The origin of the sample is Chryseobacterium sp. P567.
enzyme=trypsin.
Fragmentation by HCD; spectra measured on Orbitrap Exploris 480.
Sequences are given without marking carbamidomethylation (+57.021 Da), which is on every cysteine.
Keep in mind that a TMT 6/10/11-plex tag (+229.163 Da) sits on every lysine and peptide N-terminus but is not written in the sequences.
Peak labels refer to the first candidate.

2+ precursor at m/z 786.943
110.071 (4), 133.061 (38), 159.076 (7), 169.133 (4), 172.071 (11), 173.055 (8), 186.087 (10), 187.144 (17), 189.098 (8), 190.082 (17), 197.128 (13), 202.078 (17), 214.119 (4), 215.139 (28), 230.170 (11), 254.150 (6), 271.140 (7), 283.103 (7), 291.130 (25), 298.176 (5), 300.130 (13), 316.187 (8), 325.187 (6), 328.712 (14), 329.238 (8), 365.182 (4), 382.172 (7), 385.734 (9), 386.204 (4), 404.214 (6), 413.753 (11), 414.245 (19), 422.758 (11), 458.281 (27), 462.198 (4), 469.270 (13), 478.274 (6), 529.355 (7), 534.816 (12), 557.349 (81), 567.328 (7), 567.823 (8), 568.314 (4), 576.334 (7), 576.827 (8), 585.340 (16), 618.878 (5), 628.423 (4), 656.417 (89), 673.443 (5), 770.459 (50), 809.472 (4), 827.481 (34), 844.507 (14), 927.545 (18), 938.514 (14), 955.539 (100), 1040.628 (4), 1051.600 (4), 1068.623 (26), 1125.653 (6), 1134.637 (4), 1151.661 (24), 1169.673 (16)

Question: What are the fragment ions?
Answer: 133.06 y1 +N, 190.08 y2 +G, 291.13 y3 +T, 404.21 y4 +L, 329.24 b1 +V, 458.28 b2 +E, 557.35 b3 +V, 656.42 b4 +V, 770.46 b5 +N, 827.48 b6 +G, 955.54 b7 +Q, 1068.62 b8 +L, 1169.67 b9 +T, 172.07 y2-H2O, 173.06 y2-NH3, 386.20 y4-H2O, 809.47 b6-H2O, 938.51 b7-NH3, 1051.60 b8-NH3, 1151.66 b9-H2O, 529.36 a3, 628.42 a4, 927.55 a7, 1040.63 a8, 159.08 internal TG, 186.09 internal GQ, 187.14 internal LT-CO, 197.13 internal LT-H2O, 214.12 internal VN, 215.14 internal LT, 271.14 internal VNG, 298.18 internal TLT-H2O, 300.13 internal NGQ, 316.19 internal TLT, 230.17 whole tag

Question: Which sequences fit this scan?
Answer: VEVVNGQLTLTGN
Assignment confidence: almost certain, 99%

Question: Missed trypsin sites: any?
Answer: No site was missed.